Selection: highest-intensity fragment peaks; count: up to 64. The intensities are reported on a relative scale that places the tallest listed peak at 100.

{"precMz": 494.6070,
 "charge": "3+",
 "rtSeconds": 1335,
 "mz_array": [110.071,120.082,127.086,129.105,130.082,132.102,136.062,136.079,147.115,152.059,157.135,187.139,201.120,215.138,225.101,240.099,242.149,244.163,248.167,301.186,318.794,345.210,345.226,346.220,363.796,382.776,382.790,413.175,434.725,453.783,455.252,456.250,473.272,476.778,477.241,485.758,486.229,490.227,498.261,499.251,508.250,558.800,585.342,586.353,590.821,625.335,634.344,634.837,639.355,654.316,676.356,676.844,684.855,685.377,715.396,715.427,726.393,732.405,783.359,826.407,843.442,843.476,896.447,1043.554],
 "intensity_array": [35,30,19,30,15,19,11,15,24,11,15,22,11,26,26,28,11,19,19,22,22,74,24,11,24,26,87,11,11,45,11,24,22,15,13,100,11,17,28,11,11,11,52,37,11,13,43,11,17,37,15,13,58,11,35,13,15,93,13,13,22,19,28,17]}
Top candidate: ITSHSLQELQPTK (0.99)
Modifications: none
Chemical formula: C64H108N18O22
Theoretical neutral mass: 1480.7886 Da
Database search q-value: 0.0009
Neutral mass: 1480.799 Da
Stretches of unproven order: S5-L6, P11-T12
Assigned peaks: 147.115 y1, 345.210 y3, 473.272 y4, 586.353 y5, 715.396 y6, 843.442 y7, 1043.554 y9, 590.821 y10++, 634.344 y11++, 684.855 y12++, 215.138 b2, 639.355 b6, 896.447 b8, 455.252 y4-H2O, 456.250 y4-NH3, 625.335 y11-H2O++, 676.356 y12-NH3++, 508.250 b5-H2O, 413.175 internal TSHS, 499.251 internal QELQ, 110.071 H immonium

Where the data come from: Sample from Cannabis sativa. The study asks how cadmium and zinc stress affect bast fibre formation in young hemp hypocotyls, and whether silicon protects against them. Plants were grown as control, silicon alone, cadmium, cadmium plus silicon, zinc, and zinc plus silicon, with 4 biological replicates each. Hypocotyl cell wall proteins were extracted in fractions and analysed by proteomics alongside microscopy. The protease here was trypsin. How were the spectra acquired? On TripleTOF 6600, using CID.